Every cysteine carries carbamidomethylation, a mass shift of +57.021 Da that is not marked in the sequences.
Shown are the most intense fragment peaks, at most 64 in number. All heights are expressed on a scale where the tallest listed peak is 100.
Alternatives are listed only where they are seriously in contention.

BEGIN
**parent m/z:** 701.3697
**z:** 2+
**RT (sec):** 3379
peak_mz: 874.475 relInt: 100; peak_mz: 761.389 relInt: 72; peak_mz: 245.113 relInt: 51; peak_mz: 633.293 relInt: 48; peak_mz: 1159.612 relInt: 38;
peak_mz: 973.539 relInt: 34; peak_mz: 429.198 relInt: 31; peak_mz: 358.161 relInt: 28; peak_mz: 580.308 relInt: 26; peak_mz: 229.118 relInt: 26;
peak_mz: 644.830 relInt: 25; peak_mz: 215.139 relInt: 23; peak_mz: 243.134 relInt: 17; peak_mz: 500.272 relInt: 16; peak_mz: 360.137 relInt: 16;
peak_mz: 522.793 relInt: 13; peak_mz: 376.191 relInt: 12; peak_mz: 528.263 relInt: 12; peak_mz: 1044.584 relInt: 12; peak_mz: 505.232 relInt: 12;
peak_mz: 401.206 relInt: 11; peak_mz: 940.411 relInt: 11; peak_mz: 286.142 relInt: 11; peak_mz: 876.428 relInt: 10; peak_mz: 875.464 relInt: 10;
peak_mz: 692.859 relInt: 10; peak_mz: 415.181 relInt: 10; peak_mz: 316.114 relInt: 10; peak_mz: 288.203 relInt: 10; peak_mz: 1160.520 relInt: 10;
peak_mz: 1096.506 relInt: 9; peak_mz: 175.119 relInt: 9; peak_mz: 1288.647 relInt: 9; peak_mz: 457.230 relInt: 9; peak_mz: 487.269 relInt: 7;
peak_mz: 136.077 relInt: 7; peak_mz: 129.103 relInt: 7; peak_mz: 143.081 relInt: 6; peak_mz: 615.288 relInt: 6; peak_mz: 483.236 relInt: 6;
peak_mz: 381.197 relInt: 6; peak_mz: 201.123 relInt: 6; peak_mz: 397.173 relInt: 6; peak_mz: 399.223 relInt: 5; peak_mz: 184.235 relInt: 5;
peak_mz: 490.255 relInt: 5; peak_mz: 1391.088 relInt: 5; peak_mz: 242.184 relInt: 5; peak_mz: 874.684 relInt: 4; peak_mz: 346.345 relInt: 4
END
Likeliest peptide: LEDAVLKQESNR (0.99)
Cleavages seen: 10 of 11
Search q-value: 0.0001
Measured neutral mass: 1400.725 Da
Peak labels:
y7	874.475
y6	761.389
y5	633.293
y10	1159.612
y8	973.539
b4	429.198
b3	358.161
y10(2+)	580.308
y11(2+)	644.830
a2	215.139
b2	243.134
a5	500.272
y9(2+)	522.793
y3	376.191
b5	528.263
y9	1044.584
y4	505.232
a4	401.206
int(DAV)	286.142
p-17(2+)	692.859
int(EDAV)	415.181
int(EDA)	316.114
y1	175.119
y11	1288.647
y8(2+)	487.269
y5-18	615.288
y6(2+)	381.197
int(DAVL)	399.223
int(LK)	242.184

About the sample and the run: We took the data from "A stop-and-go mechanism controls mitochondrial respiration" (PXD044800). Derived from Saccharomyces cerevisiae. The digesting enzyme was trypsin. Which instrument? Orbitrap Exploris 480.